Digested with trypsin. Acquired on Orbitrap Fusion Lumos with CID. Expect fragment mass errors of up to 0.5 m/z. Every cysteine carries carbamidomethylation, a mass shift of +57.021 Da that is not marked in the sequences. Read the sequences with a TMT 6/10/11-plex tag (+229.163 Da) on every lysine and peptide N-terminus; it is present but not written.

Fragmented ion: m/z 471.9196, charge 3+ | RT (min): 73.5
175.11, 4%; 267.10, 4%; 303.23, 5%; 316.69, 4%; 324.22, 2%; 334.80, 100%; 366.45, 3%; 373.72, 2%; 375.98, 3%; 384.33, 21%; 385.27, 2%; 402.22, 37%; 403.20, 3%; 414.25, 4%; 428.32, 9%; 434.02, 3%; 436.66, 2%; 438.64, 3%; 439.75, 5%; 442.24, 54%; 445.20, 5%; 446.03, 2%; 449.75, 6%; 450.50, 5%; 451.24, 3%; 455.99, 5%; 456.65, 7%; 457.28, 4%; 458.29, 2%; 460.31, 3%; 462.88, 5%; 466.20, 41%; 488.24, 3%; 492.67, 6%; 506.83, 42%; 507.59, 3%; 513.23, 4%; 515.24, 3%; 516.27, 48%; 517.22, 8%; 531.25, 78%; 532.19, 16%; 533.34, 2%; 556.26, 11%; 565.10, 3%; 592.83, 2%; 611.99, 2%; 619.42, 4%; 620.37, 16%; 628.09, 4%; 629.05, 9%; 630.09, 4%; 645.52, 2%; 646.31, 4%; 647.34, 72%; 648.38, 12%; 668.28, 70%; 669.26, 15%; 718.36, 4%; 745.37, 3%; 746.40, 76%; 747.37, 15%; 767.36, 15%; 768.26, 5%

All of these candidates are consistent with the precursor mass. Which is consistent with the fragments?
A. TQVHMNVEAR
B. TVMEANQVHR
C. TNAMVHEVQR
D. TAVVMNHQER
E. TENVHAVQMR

(C)
The number of matched b and y ions is 3 for A, 3 for B, 17 for C, 6 for D and 6 for E.

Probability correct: 0.99
Annotated peaks:
- y1+, 175.11
- y3+, 402.22
- y4+, 531.25
- y5+, 668.28
- y5++, 334.80
- y6+, 767.36
- y6++, 384.33
- y7++, 449.75
- b2+, 445.20
- b3+, 516.27
- b4+, 647.34
- b5+, 746.40
- b6++, 442.24
- b7++, 506.83
- b8++, 556.26
- b9++, 620.37
- y4-H2O+, 513.23
- a3+, 488.24
- precursor-H2O+++, 466.20
- y3+ M+1, 403.20
- b3+ M+1, 517.22
- y4+ M+1, 532.19
- b4+ M+1, 648.38
- y5+ M+1, 669.26
- b5+ M+1, 747.37
- y6+ M+1, 768.26